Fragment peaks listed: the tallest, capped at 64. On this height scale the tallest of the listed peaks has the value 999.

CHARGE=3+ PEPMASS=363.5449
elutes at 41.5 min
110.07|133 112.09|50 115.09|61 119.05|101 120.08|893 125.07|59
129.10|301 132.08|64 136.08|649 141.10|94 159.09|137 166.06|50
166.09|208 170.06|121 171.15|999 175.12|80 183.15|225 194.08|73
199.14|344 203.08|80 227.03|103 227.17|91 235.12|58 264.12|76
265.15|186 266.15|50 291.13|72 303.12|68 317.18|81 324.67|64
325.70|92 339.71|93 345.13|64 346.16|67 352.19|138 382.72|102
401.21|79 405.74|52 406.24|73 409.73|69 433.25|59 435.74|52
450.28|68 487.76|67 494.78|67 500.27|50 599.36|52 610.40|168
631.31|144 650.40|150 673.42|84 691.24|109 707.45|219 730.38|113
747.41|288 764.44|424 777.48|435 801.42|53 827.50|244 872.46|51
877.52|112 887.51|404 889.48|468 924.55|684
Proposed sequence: NPINSIRKF
Est. probability: 99%
Modified residues: none
Matched intensity: 22%
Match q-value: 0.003
Protein match: Cystic fibrosis transmembrane conductance regulator (CFTR, P13569)
Position in protein: 703-711
Order not shown by the fragments: N1-P2, S5-I6, R7-K8
Annotated peaks: imm R-NH3 112.09 | imm F 120.08 | y1 166.09 | y5++ 325.70 | y6++ 382.72 | y3-NH3 433.25 | y3 450.28 | y5 650.40 | y6-NH3 747.41 | y6 764.44 | y7 877.52

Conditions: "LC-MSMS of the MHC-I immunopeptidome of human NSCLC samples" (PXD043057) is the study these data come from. Organism(s): Homo sapiens. Recorded for this sample: material: lung tumor tissue; clinical group: non-small cell lung carcinoma; extract: MHC class I immunoprecipitation (W6/32), eluted peptides. Note that the peptides were measured with no protease digestion. Data were collected on orbitrap.